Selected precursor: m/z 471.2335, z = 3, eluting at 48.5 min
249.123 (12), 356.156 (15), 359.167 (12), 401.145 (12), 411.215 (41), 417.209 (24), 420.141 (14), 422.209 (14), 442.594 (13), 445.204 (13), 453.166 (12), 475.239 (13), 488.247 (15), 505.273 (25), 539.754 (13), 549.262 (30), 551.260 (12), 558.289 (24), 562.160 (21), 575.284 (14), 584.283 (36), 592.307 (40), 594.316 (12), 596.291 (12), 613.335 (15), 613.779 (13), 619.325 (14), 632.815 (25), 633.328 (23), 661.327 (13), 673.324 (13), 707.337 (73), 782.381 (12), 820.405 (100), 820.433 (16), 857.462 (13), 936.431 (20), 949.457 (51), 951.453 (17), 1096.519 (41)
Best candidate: FPAFELDSSKRD
Conf.: 0.99
Modifications: none; Calculated mass: 1410.6779 Da; Observed mass: 1410.679 Da; Stretches of unproven order: S9-D12
Labelled peaks:
422.209  y11 3+
475.239  y8 2+
488.247  y4-NH3
505.273  y4
539.754  y9-H2O 2+
558.289  int(PAFEL)
575.284  y5-NH3
584.283  y10 2+
592.307  y5
632.815  y11 2+
673.324  int(PAFELD)
707.337  y6
820.405  y7
949.457  y8
1096.519  y9

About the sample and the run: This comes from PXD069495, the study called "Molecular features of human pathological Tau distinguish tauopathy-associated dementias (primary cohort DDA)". The sample was obtained from Homo sapiens. Conditions of this sample: material: cerebral cortex; clinical group: chronic traumatic encephalopathy; extract: sarkosyl-insoluble fraction. Protease for the digest: trypsin. The spectra were recorded on timsTOF Pro.